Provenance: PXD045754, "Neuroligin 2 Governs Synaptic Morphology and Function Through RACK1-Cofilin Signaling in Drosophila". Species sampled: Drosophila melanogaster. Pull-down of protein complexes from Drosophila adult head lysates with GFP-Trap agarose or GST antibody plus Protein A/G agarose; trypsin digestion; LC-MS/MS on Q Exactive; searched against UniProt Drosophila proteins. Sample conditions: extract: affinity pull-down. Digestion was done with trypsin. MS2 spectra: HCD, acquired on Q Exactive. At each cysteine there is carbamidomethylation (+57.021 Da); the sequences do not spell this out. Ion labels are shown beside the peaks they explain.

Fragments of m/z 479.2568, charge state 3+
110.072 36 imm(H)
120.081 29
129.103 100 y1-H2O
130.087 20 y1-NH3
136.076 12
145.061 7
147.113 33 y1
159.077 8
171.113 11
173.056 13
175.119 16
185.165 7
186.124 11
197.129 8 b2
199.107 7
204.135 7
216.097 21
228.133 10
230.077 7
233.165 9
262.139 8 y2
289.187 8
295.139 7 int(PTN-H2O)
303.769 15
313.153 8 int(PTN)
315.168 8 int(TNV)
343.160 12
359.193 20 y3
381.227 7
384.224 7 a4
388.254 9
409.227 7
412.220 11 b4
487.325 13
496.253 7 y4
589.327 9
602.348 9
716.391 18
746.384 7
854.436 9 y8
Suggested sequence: VPTNVASASLHPDK
Chance of being right: 99%
Other possibilities: none close
Formula: C62H102N18O21
Calculated mass: 1434.7467 Da
Precursor mass error: +1.3 ppm
Explained intensity: 50%
Protein match: Serine-threonine kinase receptor-associated protein (wmd, Q9W1N4)
Observed mass: 1434.749 Da